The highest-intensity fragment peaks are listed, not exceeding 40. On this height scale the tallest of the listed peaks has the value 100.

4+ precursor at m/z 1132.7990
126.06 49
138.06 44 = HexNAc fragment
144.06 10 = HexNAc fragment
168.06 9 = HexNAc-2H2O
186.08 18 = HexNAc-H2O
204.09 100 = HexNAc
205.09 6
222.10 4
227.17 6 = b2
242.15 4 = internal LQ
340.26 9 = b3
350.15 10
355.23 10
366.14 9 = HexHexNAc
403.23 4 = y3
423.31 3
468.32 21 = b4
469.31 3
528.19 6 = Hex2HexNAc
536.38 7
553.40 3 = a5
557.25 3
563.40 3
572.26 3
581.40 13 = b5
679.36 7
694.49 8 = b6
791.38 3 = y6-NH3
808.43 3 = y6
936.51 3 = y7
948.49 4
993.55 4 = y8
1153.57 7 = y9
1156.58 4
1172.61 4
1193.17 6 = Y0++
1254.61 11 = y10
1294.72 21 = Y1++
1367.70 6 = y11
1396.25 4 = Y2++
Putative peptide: IILQILPLNLTC[Carbamidomethyl]GKEYLEVR, glycosylated (about 2143 Da of glycan, composition uncertain), fairly confident, 90%

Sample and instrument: Derived from Sus scrofa domesticus. Experimental condition: material: spermatozoa. Peptides were produced with trypsin as the protease. Mass spectrometer: TripleTOF 5600.